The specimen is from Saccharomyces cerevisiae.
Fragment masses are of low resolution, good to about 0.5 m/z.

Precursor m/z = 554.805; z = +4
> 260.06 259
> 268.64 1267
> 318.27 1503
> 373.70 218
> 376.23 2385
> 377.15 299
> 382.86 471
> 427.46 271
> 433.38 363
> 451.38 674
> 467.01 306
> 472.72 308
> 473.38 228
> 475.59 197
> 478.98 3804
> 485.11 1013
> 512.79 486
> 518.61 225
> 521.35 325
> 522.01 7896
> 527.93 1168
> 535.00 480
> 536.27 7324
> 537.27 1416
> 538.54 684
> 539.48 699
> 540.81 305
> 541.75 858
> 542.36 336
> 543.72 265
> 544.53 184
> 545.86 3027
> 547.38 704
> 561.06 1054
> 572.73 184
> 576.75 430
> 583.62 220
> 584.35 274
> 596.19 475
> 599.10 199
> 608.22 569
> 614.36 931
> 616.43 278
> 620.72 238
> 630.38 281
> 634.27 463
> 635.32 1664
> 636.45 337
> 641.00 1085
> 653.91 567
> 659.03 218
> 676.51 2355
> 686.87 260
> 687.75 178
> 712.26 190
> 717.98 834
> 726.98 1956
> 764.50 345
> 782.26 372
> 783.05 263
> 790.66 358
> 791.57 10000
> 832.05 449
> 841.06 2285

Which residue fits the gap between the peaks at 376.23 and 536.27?
They sit 160.04 apart, and that matches cysteine (C) with carbamidomethylation (residue mass 160.03).

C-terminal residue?
Residue: lysine (K).

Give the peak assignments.
y1 (376.23) | y2 (536.27) | y2 2+ (268.64) | y3 (635.32) | y3 2+ (318.27) | y4 (764.50) | y8 2+ (614.36) | b6 2+ (641.00) | b7 2+ (676.51) | b8 2+ (726.98) | b9 2+ (791.57) | b10 2+ (841.06) | b8-H2O 2+ (717.98) | y1 isotope (377.15) | y2 isotope (537.27) | y3 isotope (636.45)

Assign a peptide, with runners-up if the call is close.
{"[TMT6plex]-K[TMT6plex]WSEYQATEVC[Carbamidomethyl]K[TMT6plex]": "99%"}

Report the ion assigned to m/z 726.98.
The signal at m/z 726.98 corresponds to b8 2+, namely the first 8 residues (KWSEYQAT), charge 2+.

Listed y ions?
y1, y2, y3, y4 and y8.